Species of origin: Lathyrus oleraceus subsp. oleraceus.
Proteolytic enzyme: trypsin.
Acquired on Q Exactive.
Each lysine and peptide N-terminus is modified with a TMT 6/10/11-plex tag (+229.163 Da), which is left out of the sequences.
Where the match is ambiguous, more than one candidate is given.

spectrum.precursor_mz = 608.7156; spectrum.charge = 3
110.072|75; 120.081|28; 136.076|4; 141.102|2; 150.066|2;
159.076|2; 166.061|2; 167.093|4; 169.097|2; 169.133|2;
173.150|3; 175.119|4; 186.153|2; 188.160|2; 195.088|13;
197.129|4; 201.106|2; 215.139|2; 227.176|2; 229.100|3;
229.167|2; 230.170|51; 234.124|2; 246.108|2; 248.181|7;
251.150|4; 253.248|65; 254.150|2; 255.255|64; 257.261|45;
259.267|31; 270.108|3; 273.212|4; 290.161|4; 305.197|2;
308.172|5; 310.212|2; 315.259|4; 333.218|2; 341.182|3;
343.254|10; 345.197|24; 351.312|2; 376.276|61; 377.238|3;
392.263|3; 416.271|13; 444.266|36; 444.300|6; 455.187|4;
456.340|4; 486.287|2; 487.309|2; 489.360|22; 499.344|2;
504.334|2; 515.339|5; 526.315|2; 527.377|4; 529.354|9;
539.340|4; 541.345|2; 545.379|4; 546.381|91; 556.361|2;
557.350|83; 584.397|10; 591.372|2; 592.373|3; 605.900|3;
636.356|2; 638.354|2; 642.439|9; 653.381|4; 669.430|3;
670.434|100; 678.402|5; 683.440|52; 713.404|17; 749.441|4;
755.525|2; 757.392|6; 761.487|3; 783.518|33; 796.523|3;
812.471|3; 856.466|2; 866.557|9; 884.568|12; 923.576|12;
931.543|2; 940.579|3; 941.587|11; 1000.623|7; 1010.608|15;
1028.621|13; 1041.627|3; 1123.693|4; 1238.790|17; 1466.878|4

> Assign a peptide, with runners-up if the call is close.
DVLLLTGSLHGIK
P(correct): 0.99

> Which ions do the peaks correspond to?
110.072  imm. H
159.076  TG internal
167.093  HG-CO internal
195.088  HG internal
197.129  LT-H2O internal
215.139  LT internal
227.176  LL internal
230.170  cleaved tag
246.108  TGS internal
251.150  LH internal
308.172  LHG internal
345.197  b1
376.276  y1
416.271  a2
444.266  b2
489.360  y2
529.354  a3
539.340  b3-H2O
546.381  y3
557.350  b3
642.439  a4
670.434  b4
683.440  y4
755.525  a5
783.518  b5
796.523  y5
866.557  b6-H2O
884.568  b6
923.576  b7-H2O
940.579  y7
941.587  b7
1000.623  a8
1010.608  b8-H2O
1028.621  b8
1041.627  y8
1123.693  b9-H2O

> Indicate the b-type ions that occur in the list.
b1, b2, b3, b4, b5, b6, b7 and b8.

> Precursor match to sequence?
That is an error of -2.0 ppm, since the calculated m/z is 608.7168.

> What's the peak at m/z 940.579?
The ion y7 accounts for m/z 940.579: the last 7 residues (GSLHGIK), charge 1+.

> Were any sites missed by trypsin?
Count: 0.